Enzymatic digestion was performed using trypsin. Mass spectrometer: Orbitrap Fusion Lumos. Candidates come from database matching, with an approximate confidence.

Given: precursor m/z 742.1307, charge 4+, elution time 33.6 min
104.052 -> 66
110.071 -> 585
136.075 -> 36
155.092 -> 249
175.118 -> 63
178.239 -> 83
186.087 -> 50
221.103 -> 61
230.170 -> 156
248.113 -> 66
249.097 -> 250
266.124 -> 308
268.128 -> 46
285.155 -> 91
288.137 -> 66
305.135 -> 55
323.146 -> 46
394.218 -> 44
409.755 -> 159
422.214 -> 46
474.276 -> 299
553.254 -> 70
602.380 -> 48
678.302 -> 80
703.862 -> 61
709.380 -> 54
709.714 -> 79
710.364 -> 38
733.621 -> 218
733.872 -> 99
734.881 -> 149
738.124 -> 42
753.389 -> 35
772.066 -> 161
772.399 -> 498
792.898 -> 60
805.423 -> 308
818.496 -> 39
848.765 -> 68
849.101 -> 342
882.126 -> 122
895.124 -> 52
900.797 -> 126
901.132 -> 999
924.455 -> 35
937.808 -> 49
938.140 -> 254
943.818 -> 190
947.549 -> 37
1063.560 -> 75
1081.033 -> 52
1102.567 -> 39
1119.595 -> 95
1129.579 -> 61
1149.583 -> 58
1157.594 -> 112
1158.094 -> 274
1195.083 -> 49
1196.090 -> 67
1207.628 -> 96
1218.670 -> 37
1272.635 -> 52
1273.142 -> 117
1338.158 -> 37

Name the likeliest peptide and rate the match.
{"HQGVMVGMGQK[+229.1629]DSYVGDEAQSK[+229.1629]R": "99%"}

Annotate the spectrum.
imm(M) = 104.052; imm(H) = 110.071; imm(Y) = 136.075; y_1 = 175.118; tag ion = 230.170; b_2-H2O = 248.113; b_2-NH3 = 249.097; b_2 = 266.124; b_5-H2O²⁺ = 268.128; internal-QGV = 285.155; internal-GVM = 288.137; b_3-H2O = 305.135; b_3 = 323.146; a_4 = 394.218; y_5²⁺ = 409.755; b_4 = 422.214; y_6²⁺ = 474.276; b_5 = 553.254; y_3-NH3 = 602.380; y_15³⁺ = 709.380; y_15³⁺ isotope = 709.714; y_11²⁺ = 734.881; y_17³⁺ = 772.066; b_13²⁺ = 792.898; y_5 = 818.496; y_19³⁺ = 848.765; y_21³⁺ = 900.797; y_6 = 947.549; y_15²⁺ = 1063.560; y_8-NH3 = 1102.567; y_8 = 1119.595; y_17²⁺ = 1157.594; y_17²⁺ isotope = 1158.094; y_9 = 1218.670

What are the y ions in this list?
y1, y5, y6, y8, y9, y11, y15, y17, y19 and y21.

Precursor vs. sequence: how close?
Using the theoretical m/z of 742.1311, one obtains an error of -0.5 ppm.

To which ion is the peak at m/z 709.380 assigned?
m/z 709.380 is y_15³⁺: the last 15 residues (GQKDSYVGDEAQSKR), charge 3+.